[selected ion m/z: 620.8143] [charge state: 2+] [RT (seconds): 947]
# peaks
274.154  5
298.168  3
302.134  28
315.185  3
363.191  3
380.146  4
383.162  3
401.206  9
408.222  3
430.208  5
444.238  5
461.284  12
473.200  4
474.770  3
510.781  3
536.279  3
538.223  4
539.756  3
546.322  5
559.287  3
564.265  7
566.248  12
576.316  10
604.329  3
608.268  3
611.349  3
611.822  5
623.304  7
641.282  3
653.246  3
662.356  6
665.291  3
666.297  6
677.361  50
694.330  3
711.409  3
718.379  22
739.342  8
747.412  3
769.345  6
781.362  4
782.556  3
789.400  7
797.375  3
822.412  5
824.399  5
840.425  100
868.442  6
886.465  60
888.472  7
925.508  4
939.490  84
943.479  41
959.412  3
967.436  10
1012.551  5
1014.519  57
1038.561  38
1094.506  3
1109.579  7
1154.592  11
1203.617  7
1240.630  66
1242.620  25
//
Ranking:
  SDVVYTDWKK: secure
Modifications: none
Calculated monoisotopic mass: 1239.6136 Da
Mass error: +0.4 ppm
Explained intensity: 43%
Cleavages seen: 7 of 9
Protein's organism: Homo sapiens
Stretches of unproven order: S1-D2, W8-K9
Peak labels: 461.284 (y3), 576.316 (y4), 677.361 (y5), 840.425 (y6), 939.490 (y7), 1038.561 (y8), 302.134 (b3), 401.206 (b4), 564.265 (b5), 1094.506 (b9), 559.287 (y4-NH3), 822.412 (y6-H2O), 510.781 (y8-H2O(2+)), 380.146 (int YTD), 430.208 (int DWK)

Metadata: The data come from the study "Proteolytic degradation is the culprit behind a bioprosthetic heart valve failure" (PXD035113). Organism of origin: Homo sapiens. Enzyme: trypsin. The instrument was maXis.